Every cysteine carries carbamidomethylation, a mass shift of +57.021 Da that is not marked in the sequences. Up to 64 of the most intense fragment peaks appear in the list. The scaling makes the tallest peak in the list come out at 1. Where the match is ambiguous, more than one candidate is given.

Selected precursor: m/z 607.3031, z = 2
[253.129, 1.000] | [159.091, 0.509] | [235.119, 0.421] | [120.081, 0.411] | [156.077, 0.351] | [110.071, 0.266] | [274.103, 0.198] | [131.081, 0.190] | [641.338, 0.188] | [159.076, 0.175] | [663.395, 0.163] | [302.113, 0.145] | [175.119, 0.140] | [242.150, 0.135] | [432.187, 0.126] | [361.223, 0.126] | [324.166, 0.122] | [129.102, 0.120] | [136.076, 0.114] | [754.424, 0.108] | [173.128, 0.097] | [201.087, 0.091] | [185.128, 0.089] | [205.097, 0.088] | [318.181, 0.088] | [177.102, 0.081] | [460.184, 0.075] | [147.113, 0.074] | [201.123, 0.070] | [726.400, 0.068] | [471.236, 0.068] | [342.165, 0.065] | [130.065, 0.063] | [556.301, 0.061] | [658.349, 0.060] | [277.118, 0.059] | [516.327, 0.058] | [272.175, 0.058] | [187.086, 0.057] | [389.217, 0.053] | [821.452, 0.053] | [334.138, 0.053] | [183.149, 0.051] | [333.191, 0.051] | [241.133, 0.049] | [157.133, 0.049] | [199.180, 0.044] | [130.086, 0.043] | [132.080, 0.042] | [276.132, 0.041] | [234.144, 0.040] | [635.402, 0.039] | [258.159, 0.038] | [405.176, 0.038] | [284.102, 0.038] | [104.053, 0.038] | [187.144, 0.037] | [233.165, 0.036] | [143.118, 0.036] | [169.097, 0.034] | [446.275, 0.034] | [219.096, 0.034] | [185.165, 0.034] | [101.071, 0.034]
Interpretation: SADWLGLFAPH (0.99)
PTMs: none; Molecular formula: C58H80N14O15; Precursor error: -0.9 ppm; Matched intensity: 61%; Protein match: Acyl-coenzyme A diphosphatase NUDT19 (NUDT19, A8MXV4); Taxon: Homo sapiens
Assigned peaks:
110.07  imm. H
120.08  imm. F
131.08  a2
156.08  y1
159.08  b2
159.09  imm. W
169.10  AP internal
235.12  y2-H2O
253.13  y2
274.10  b3
302.11  DW internal
318.18  GLF internal
324.17  y3
389.22  GLFA internal
432.19  a4
460.18  b4
471.24  y4
641.34  y6
754.42  y7

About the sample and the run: The sample material stems from Homo sapiens. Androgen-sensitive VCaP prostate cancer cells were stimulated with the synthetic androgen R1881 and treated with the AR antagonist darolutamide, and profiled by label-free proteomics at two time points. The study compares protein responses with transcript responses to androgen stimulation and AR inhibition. The sample: strain: VCaP; material: prostate cancer cell line. Digestion was done with trypsin. Setup: Q Exactive Plus, HCD.